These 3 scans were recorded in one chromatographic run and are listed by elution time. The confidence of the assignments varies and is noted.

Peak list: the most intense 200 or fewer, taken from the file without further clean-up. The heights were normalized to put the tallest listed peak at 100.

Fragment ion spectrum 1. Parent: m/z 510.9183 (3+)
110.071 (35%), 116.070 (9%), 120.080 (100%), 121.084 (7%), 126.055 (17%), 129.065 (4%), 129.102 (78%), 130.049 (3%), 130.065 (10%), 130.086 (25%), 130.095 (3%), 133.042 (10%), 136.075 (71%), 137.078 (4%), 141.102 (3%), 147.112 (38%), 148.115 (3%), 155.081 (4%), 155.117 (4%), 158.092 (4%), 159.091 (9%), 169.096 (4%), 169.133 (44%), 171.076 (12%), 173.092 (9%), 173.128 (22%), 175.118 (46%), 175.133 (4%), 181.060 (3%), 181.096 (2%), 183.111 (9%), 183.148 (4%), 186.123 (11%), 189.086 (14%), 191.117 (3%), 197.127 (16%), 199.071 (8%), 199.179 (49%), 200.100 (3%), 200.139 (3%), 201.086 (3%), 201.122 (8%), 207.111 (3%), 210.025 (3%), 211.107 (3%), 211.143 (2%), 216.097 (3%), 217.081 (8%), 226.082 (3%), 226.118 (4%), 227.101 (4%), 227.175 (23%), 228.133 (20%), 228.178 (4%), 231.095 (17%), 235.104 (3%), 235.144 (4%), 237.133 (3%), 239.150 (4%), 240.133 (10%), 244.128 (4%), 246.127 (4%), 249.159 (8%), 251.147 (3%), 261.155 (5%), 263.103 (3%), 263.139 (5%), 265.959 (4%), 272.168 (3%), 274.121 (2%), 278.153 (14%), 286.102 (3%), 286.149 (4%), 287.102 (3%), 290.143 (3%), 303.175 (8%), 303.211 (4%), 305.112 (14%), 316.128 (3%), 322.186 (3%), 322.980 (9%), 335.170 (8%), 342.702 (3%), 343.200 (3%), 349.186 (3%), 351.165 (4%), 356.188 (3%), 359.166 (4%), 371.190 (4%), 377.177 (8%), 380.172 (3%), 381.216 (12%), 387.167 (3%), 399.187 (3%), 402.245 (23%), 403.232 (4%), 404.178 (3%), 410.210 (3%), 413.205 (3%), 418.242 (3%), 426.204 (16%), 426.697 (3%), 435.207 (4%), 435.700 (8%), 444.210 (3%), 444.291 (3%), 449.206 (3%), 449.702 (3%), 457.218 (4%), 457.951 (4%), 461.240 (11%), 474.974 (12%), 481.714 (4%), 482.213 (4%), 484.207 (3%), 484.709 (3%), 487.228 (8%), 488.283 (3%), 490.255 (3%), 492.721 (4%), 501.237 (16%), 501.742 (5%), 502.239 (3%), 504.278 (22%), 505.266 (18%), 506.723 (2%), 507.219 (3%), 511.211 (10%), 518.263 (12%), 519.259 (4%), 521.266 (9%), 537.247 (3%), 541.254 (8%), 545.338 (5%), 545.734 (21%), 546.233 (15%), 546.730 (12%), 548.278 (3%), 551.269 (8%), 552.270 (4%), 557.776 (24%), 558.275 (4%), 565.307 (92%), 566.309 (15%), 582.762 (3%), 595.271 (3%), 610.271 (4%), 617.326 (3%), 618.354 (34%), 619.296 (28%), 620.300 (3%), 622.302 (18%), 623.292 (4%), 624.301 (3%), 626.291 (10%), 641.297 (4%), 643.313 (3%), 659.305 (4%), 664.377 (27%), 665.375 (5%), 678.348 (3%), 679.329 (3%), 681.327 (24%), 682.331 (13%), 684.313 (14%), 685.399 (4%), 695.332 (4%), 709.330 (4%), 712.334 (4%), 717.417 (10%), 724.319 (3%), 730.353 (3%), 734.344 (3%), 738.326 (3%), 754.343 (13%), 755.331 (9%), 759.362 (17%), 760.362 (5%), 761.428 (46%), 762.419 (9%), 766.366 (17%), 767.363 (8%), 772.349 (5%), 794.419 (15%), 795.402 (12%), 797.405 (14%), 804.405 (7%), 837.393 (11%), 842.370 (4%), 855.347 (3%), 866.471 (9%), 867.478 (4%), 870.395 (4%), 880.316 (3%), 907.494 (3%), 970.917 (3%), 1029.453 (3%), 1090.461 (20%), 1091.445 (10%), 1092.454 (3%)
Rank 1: ESSLLNQHACAVMK (prob. 99%)
Chemical formula: C63H107N19O21S2
Precursor error: +0.0 ppm
Bond coverage: 9 of 13
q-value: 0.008
From protein: Alpha-fetoprotein (AFP, P02771)
Protein positions: 215-228
Species: Homo sapiens
Peak labels: 129.102 (y1-H2O); 147.112 (y1); 110.071 (immonium H); 130.086 (y1-NH3); 557.776 (y10(2+)); 622.302 (y6); 759.362 (y7); 501.237 (y9(2+)); 189.086 (a2); 278.153 (y2); 435.700 (y8-NH3(2+)); 199.071 (b2-H2O); 551.269 (y5); 217.081 (b2); 501.742 (y9(2+) 13C); 760.362 (y7 13C); 492.721 (y9-NH3(2+)); 870.395 (y8-NH3); 552.270 (y5 13C); 558.275 (y10(2+) 13C); 502.239 (y9(2+) 13C2); 286.102 (b3-H2O); 444.210 (y8(2+)); 399.187 (b4-H2O); 148.115 (y1 13C)

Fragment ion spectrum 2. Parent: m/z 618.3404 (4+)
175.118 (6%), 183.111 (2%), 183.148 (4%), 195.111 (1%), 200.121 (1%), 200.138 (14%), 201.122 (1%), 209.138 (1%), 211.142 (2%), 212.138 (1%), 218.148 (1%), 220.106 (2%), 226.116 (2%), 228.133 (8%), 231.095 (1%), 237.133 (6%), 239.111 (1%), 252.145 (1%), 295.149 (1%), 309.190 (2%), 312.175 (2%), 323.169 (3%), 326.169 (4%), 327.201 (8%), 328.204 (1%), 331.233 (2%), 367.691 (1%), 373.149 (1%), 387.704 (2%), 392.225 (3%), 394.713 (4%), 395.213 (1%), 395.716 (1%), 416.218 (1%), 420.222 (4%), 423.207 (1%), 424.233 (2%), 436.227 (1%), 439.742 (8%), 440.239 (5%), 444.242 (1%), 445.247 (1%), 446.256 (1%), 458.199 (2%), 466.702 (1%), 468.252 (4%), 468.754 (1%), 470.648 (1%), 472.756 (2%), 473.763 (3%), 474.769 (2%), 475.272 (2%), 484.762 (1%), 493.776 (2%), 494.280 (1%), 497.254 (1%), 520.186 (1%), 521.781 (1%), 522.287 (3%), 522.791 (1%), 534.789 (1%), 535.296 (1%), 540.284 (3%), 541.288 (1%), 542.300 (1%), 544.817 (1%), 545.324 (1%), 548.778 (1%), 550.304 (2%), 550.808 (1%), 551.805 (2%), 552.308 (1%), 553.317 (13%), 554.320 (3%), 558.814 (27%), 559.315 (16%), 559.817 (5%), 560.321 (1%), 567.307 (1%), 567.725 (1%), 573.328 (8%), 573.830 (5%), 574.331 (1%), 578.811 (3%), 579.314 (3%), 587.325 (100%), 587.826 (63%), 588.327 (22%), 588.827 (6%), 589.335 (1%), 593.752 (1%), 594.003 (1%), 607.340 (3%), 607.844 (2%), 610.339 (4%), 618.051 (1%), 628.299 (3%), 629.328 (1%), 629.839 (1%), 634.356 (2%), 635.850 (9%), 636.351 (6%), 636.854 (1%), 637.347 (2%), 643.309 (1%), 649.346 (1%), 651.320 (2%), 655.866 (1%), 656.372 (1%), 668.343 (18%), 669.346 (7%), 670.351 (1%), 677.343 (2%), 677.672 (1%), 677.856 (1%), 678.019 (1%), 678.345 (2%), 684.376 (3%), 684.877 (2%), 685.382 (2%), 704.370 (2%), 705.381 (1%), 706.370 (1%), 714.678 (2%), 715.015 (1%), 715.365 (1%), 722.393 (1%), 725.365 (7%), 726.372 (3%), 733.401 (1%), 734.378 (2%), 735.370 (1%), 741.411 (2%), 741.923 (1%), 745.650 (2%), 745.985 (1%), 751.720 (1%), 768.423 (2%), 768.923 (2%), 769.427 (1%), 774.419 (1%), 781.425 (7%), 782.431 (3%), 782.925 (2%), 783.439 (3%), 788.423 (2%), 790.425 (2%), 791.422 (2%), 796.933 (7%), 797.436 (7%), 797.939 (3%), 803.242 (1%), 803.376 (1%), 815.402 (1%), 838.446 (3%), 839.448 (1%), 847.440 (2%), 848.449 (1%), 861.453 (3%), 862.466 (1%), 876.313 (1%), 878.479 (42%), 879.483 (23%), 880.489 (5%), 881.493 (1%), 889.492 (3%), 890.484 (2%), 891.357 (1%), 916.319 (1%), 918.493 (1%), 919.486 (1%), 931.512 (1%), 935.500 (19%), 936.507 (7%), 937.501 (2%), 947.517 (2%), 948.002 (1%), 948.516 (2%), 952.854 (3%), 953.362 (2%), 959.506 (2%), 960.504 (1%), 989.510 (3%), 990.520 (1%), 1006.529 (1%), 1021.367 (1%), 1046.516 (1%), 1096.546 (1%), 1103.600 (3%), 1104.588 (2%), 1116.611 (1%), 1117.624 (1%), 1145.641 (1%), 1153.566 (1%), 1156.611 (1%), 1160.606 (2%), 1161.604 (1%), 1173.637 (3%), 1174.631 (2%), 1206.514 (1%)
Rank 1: NLVLH(+57.02)SARPGAPPPQPLDLQHR (prob. 70%) or something else (prob. 30%)
Peak labels: 587.325 (b11(2+)); 587.826 (b11(2+) 13C); 878.479 (y7); 879.483 (y7 13C); 588.327 (b11(2+) 13C2); 668.343 (y5); 200.138 (a2); 553.317 (y4); 635.850 (b12(2+)); 327.201 (b3); 228.133 (b2); 439.742 (y7(2+)); 796.933 (b15(2+)); 781.425 (y6); 797.436 (b15(2+) 13C); 669.346 (y5 13C); 175.118 (y1); 588.827 (b11(2+) 13C3); 636.351 (b12(2+) 13C); 880.489 (y7 13C2); 420.222 (int(PPPQ)); 183.148 (int(PL-CO)); 326.169 (int(PLD)); 1173.637 (b11); 782.431 (y6 13C); 684.376 (b13(2+)); 554.320 (y4 13C); 797.939 (b15(2+) 13C2); 861.453 (y7-NH3); 578.811 (b11-NH3(2+)); 579.314 (b11-NH3(2+) 13C); 323.169 (int(PPQ)); 989.510 (y8-NH3); 684.877 (b13(2+) 13C); 309.190 (b3-H2O); 959.506 (b18(2+)); 551.805 (b10(2+)); 312.175 (y2); 634.356 (b5); 651.320 (y5-NH3); 1174.631 (b11 13C); 226.116 (int(PQ)); 704.370 (b6-NH3); 211.142 (int(PL)); 424.233 (b12(3+)); 685.382 (b13(2+) 13C2); 788.423 (b15-NH3(2+)); 636.854 (b12(2+) 13C2); 670.351 (y5 13C2); 990.520 (y8-NH3 13C); 423.207 (y3-NH3); 931.512 (b8-NH3); 295.149 (y2-NH3); 649.346 (y11(2+)); 1006.529 (y8); 328.204 (b3 13C); 881.493 (y7 13C3); 567.307 (int(PLDLQ)); 1156.611 (b11-NH3); 195.111 (int(PP)); 552.308 (b10(2+) 13C); 1145.641 (a11); 774.419 (b7-H2O)

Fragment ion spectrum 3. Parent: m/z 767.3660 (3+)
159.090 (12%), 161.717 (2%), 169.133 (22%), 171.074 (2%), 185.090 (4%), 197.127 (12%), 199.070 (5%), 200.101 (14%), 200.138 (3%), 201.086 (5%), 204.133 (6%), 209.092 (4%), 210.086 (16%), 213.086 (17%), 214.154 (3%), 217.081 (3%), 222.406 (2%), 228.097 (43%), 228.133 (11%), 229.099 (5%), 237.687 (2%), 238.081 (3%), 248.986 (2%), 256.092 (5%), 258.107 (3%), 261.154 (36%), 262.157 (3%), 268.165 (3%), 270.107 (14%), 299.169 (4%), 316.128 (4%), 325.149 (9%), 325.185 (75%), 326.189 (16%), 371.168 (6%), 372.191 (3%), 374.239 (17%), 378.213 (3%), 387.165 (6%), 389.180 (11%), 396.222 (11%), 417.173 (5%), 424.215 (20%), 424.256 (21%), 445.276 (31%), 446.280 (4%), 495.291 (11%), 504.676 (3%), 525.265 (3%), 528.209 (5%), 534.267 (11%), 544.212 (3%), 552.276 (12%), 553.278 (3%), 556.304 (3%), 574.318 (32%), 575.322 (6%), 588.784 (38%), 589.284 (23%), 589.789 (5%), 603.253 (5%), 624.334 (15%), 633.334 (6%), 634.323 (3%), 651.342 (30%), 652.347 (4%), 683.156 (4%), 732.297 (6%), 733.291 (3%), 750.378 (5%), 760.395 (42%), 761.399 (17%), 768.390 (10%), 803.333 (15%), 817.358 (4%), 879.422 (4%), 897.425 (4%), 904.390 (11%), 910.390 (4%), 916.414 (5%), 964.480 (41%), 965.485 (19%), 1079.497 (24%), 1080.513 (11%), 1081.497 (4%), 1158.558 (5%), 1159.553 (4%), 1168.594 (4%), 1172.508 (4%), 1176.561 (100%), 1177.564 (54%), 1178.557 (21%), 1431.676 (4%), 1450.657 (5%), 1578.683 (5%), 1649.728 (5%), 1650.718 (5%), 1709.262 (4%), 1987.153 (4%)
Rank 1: (+27.99)-AQPVQVAEGSEPDGFWEALGGK (prob. 85%) or something else (prob. 15%)
Chemical formula: C102H150N26O35
Precursor error: +0.2 ppm
Bond coverage: 15 of 21
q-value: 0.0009
From protein: Gelsolin (GSN, P06396)
Protein positions: 627-648
Species: Homo sapiens
Peak labels: 1176.561 (y11); 325.185 (int(QPV)); 1177.564 (y11 13C); 228.097 (b2); 760.395 (y7); 964.480 (y9); 588.784 (y11(2+)); 261.154 (y3); 574.318 (y6); 445.276 (y5); 651.342 (b6); 1079.497 (y10); 589.284 (y11(2+) 13C); 169.133 (int(PV-CO)); 424.256 (int(PVQV)); 424.215 (b4); 965.485 (y9 13C); 761.399 (y7 13C); 213.086 (int(PD)); 374.239 (y4); 326.189 (int(QPV) 13C); 210.086 (b2-H2O); 624.334 (int(PVQVAE)); 270.107 (int(PDG)); 200.101 (a2); 552.276 (b5); 197.127 (int(PV)); 159.090 (immonium W); 495.291 (int(PVQVA)); 396.222 (a4); 228.133 (int(VQ)); 534.267 (b5-H2O); 325.149 (b3); 633.334 (b6-H2O); 204.133 (y2); 732.297 (int(PDGFWE)); 387.165 (int(WEA)); 575.322 (y6 13C); 199.070 (int(SE-H2O)); 1578.683 (y15); 417.173 (int(PDGF)); 1649.728 (y16); 1158.558 (y11-H2O); 229.099 (b2 13C); 201.086 (int(AE)); 1650.718 (y16 13C); 603.253 (int(PDGFW)); 589.789 (y11(2+) 13C2); 316.128 (int(WE)); 446.280 (y5 13C); 652.347 (b6 13C); 185.090 (int(PD-CO)); 299.169 (int(QVA)); 1159.553 (y11-H2O 13C); 200.138 (int(VQ-CO)); 258.107 (int(AEG)); 634.323 (b6-NH3); 556.304 (y6-H2O); 217.081 (int(SE)); 553.278 (b5 13C); 262.157 (y3 13C); 372.191 (y7-NH3(2+))

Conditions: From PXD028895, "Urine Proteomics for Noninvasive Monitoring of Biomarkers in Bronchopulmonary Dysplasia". This one is from Homo sapiens. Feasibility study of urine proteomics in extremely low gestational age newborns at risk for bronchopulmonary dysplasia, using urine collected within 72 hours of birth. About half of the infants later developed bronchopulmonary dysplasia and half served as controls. The sample: material: urine; time: within 72 hours of birth; extract: MStern Blotting tryptic digest. Protease: trypsin. Acquisition details: instrument Q Exactive, fragmentation HCD.